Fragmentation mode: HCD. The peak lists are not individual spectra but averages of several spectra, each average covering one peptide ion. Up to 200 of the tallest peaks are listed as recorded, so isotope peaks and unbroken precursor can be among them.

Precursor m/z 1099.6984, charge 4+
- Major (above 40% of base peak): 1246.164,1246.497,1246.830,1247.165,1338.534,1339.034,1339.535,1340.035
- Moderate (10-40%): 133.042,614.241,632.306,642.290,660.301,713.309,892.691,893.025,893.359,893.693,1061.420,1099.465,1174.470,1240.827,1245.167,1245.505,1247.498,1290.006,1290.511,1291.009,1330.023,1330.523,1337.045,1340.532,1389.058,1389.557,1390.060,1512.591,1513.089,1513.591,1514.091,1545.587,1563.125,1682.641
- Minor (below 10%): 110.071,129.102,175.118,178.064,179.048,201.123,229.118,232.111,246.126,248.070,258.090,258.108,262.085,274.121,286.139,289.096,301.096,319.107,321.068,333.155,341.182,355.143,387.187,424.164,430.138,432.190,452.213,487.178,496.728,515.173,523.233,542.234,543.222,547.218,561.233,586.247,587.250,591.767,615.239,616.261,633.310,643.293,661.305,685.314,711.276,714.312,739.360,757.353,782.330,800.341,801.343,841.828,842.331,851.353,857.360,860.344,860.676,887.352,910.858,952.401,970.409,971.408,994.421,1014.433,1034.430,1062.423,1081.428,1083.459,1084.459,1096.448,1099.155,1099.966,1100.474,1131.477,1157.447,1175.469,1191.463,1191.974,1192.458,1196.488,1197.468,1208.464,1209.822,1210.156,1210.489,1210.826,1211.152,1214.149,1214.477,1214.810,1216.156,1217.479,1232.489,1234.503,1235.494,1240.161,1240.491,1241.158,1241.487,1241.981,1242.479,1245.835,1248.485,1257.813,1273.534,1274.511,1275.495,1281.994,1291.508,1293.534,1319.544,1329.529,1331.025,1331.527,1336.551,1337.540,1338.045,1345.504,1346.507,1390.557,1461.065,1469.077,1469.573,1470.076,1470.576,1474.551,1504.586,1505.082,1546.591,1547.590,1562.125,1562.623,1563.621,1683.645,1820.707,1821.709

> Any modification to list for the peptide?
Yes. Reportable: carbamidomethylation on C5, carbamidomethylation on C9, carbamidomethylation on C10, carbamidomethylation on C14, carbamidomethylation on C19, carbamidomethylation on C20, carbamidomethylation on C29, carbamidomethylation on C30 and carbamidomethylation on C35.

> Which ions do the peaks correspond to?
y6 = 711.276, y11 = 1345.504, y12 +E = 1474.551, y13 +A = 1545.587, y14 +H = 1682.641, y14(2+) = 841.828, y21(2+) = 1290.006, y21(3+) = 860.344, y22(2+) +P = 1338.534, y22(3+) = 892.691, y23(2+) +T = 1389.058, y24(2+) +C(+57.02) = 1469.077, y25(2+) +S = 1512.591, y26(2+) +V = 1562.125, y31(3+) = 1246.164, b2 +VE = 229.118, b3 +G = 286.139, b4 +T = 387.187, b5 +C(+57.02) = 547.218, b6 +L = 660.301, b7 +P = 757.353, b9 +PC(+57.02) = 1014.433, b10 +C(+57.02) = 1174.470, b11 +V = 1273.534, y22-H2O(2+) = 1329.529, y22-NH3(2+) = 1330.023, b6-H2O = 642.290, a2 = 201.123, a6 = 632.306, int C(+57.02)L-CO = 246.126, int SC(+57.02) = 248.070, int PC(+57.02) = 258.090, int TC(+57.02) = 262.085, int C(+57.02)L = 274.121, int C(+57.02)Q = 289.096, int GTC(+57.02)-H2O = 301.096, int GTC(+57.02) = 319.107, int C(+57.02)C(+57.02) = 321.068, int PPC(+57.02) = 355.143, int GTC(+57.02)L = 432.190, int PPC(+57.02)C(+57.02) = 515.173, int PPC(+57.02)C(+57.02)V = 614.241, int PC(+57.02)C(+57.02)VV = 616.261, int PPC(+57.02)C(+57.02)VV = 713.309, immonium H = 110.071, immonium C(cam) = 133.042, int PPC(+57.02)C(+57.02)V 13C = 615.239, a6 13C = 633.310, b6-H2O 13C = 643.293, b6 13C = 661.305, int PPC(+57.02)C(+57.02)VV 13C = 714.312, y14(2+) 13C = 842.331, y21(3+) 13C = 860.676, y22(3+) 13C = 893.025, y22(3+) 13C2 = 893.359, y22(3+) 13C3 = 893.693, b10 13C = 1175.469, y31(3+) 13C = 1246.497, y31(3+) 13C2 = 1246.830, y31(3+) 13C3 = 1247.165, y21(2+) 13C = 1290.511, y21(2+) 13C2 = 1291.009, y21(2+) 13C3 = 1291.508, y22-NH3(2+) 13C = 1330.523, y22-NH3(2+) 13C2 = 1331.025, y22-NH3(2+) 13C3 = 1331.527, y22(2+) 13C = 1339.034, y22(2+) 13C2 = 1339.535, y22(2+) 13C3 = 1340.035, y11 13C = 1346.507, y23(2+) 13C = 1389.557, y23(2+) 13C2 = 1390.060, y23(2+) 13C3 = 1390.557, y24(2+) 13C = 1469.573, y24(2+) 13C2 = 1470.076, y24(2+) 13C3 = 1470.576, y25(2+) 13C = 1513.089, y25(2+) 13C2 = 1513.591, y25(2+) 13C3 = 1514.091, y13 13C = 1546.591, y13 13C2 = 1547.590, y26(2+) 13C = 1562.623, y26(2+) 13C2 = 1563.125, y26(2+) 13C3 = 1563.621, y14 13C = 1683.645

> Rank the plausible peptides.
1. VEGTC(+57.02)LPPC(+57.02)C(+57.02)VVSC(+57.02)TPPTC(+57.02)C(+57.02)QLHHAEASC(+57.02)C(+57.02)RPSYC(+57.02)GQ: 99%

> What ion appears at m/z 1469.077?
m/z 1469.077 represents y24(2+), namely the last 24 residues (CTPPTCCQLHHAEASCCRPSYCGQ), charge 2+.